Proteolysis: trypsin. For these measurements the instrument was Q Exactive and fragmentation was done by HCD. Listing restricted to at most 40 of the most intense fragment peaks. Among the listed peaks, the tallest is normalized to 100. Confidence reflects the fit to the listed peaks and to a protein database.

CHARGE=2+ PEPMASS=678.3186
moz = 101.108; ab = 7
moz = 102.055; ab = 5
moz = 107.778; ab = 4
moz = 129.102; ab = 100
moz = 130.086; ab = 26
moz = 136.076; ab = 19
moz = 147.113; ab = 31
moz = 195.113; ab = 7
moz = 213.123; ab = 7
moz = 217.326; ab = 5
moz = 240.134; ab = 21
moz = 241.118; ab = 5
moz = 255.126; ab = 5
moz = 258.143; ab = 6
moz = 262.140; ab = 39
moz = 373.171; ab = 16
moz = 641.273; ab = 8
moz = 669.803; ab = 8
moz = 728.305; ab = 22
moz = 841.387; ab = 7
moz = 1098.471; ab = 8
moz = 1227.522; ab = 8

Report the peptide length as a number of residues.
Number of residues: 11.

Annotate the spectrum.
147.113 = y1, 262.140 = y2, 641.273 = y5, 728.305 = y6, 841.387 = y7, 1227.522 = y10, 258.143 = b2, 129.102 = y1-18, 130.086 = y1-17, 373.171 = y3-18, 240.134 = b2-18, 241.118 = b2-17, 101.108 = a1, 669.803 = p-17(2+), 102.055 = imm. E, 136.076 = imm. Y

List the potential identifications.
1. KEEQLSSYEDK (confidence 0.99)